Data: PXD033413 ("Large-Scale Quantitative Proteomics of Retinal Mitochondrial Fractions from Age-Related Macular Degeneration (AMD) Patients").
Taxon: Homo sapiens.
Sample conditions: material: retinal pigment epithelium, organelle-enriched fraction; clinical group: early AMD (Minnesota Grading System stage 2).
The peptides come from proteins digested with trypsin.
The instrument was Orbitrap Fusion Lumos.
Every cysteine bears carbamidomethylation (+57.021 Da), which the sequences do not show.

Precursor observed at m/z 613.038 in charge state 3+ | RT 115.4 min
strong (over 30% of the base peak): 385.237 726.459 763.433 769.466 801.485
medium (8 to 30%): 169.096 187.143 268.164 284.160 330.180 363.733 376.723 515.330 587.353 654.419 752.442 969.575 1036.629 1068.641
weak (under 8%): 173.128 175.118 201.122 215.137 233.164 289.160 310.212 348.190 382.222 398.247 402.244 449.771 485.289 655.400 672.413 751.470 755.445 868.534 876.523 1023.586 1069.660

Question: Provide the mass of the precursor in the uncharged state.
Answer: 1836.092 Da = 3 × (m/z − 1.00728).

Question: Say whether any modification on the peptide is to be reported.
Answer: Reportable modification: yes; citrullination on R12.

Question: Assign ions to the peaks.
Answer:
- internal PA, 169.096
- y1, 175.118
- a2, 187.143
- b2, 215.137
- internal PAV, 268.164
- y2, 289.160
- y6-17(2+), 376.723
- y6(2+), 385.237
- y3, 402.244
- b8(2+), 449.771
- b9(2+), 485.289
- y4, 515.330
- b6, 654.419
- y5, 672.413
- y6-17, 752.442
- y6, 769.466
- b7, 801.485
- y7, 868.534
- b9, 969.575
- y9, 1036.629
- b10, 1068.641

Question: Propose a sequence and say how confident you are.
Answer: {"TLKPTLFPAVPR[Deamidated]LLNR": "90%"}

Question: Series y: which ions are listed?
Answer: y1, y2, y3, y4, y5, y6, y7 and y9.

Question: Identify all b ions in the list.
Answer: b2, b6, b7, b8, b9 and b10.

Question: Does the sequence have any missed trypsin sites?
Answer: Count: 0.

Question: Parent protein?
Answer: Long-chain-fatty-acid--CoA ligase 5 (ACSL5, Q9ULC5), residues 342 to 357.